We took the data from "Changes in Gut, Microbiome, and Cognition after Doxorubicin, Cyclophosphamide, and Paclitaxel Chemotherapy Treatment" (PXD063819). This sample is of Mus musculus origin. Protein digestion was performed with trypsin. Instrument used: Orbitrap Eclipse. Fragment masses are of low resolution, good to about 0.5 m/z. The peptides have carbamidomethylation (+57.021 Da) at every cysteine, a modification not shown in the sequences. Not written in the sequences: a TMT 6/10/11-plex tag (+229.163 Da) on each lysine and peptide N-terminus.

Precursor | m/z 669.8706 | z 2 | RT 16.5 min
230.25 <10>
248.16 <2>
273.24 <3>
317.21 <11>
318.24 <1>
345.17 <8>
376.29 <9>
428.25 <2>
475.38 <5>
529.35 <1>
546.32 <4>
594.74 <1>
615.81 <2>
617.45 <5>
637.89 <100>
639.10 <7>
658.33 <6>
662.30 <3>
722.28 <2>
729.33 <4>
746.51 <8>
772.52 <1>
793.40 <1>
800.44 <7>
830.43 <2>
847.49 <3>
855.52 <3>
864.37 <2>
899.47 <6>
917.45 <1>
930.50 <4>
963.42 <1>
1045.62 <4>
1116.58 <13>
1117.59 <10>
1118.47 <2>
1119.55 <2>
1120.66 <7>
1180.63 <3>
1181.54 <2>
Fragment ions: 376.29 (y1 +K), 475.38 (y2 +V), 546.32 (y3 +A), 617.45 (y4 +A), 746.51 (y5 +E), 847.49 (y6 +T), 345.17 (b1 +D), 722.28 (b4 +M[Oxidation]TE), 793.40 (b5 +A), 864.37 (b6 +A), 317.21 (a1)
Likeliest peptide: DM[Oxidation]TEAAVK - 0.99
PTMs: oxidation on M2
Monoisotopic mass: 1337.7266 Da
Matched intensity: 21%
Source protein: Alkaline phosphatase (Akp3, F8VQM0)
Protein's organism: Mus musculus
Neutral mass: 1337.727 Da